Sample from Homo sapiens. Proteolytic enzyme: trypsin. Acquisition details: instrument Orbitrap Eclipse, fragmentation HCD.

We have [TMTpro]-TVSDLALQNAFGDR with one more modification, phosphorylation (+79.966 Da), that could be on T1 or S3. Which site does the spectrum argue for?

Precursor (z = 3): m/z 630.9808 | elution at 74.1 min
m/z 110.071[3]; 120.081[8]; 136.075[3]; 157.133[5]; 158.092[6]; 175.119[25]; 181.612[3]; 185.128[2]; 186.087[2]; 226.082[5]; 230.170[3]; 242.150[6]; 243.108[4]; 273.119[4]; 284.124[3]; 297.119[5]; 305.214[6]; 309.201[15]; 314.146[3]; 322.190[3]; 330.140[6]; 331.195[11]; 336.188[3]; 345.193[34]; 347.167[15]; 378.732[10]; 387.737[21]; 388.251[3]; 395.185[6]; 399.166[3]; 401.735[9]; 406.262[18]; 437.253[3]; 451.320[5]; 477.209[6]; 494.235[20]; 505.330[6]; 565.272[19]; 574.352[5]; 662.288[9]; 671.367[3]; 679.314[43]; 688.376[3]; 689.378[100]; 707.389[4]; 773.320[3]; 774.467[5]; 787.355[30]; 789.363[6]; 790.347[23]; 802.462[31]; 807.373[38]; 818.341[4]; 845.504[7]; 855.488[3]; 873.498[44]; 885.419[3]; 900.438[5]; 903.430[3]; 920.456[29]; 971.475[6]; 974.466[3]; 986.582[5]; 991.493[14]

S3 is the modified position, so the peptide reads [TMTpro]-TVS[Phospho]DLALQNAFGDR. Ion evidence (b1 at 406.262 and b2 at 505.330) fits S3, not T1.

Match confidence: secure, 99%
Identified fragments: [(689.378, "b4-H3PO4"), (873.498, "b6-H3PO4"), (679.314, "y6"), (807.373, "y7"), (802.462, "b5-H3PO4"), (787.355, "b4"), (920.456, "y8"), (175.119, "y1"), (790.347, "y7-NH3"), (494.235, "y4"), (565.272, "y5"), (406.262, "b1"), (347.167, "y3"), (991.493, "y9"), (662.288, "y6-NH3"), (120.081, "imm F"), (242.150, "internal LQ"), (395.185, "y7-H2O++"), (330.140, "y3-NH3"), (477.209, "y4-NH3"), (505.330, "b2"), (789.363, "y7-H2O"), (971.475, "b6"), (305.214, "tag ion"), (158.092, "y1-NH3"), (900.438, "b5"), (157.133, "internal LA-CO"), (986.582, "b7-H3PO4"), (574.352, "b3-H3PO4"), (273.119, "y2-NH3"), (243.108, "internal QN"), (314.146, "internal QNA"), (903.430, "y8-NH3"), (974.466, "y9-NH3"), (186.087, "internal NA"), (185.128, "internal LA")]